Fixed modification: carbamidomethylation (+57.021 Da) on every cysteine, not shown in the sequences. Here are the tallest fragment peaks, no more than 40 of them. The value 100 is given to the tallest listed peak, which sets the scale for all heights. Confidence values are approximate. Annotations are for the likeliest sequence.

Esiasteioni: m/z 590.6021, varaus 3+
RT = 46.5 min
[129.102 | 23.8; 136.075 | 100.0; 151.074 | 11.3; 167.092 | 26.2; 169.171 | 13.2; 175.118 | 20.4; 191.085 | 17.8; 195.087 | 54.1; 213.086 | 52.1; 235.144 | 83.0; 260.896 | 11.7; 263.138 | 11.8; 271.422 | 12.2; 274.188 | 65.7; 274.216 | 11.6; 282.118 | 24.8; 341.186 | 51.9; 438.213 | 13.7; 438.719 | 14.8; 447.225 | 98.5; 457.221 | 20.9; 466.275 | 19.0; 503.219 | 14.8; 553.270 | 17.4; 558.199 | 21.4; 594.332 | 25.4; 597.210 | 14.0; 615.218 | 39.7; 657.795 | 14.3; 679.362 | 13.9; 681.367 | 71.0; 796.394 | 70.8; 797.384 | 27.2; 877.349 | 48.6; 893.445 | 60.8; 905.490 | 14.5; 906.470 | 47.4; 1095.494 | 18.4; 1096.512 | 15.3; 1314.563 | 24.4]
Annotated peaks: 466.275 -> y3; 594.332 -> y4; 681.367 -> y5; 341.186 -> y5^2; 796.394 -> y6; 893.445 -> y7; 447.225 -> y7^2; 1095.494 -> y9; 503.219 -> y13^3; 263.138 -> b2; 457.221 -> b4; 877.349 -> b8; 129.102 -> y1-H2O; 235.144 -> a2; 167.092 -> internal-GH-CO; 195.087 -> internal-GH; 213.086 -> internal-DP; 282.118 -> internal-GHS; 136.075 -> Y immonium
Ranking:
- YVGHSMSDPDSQYRK	99%
Formula: C75H112N22O26S
Error: +0.3 ppm
Matched intensity: 66%
Backbone bonds with an ion: 8 of 14
Measured neutral mass: 1768.784 Da
Stretches of unproven order: Y1-V2, G3-H4, S5-M6, S7-D8, Y13-K15

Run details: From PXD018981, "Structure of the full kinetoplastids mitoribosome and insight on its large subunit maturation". Species in the dataset: Leishmania tarentolae and Trypanosoma cruzi cruzi. Proteins were cut into peptides with trypsin. The experiment used Q Exactive as its mass spectrometer.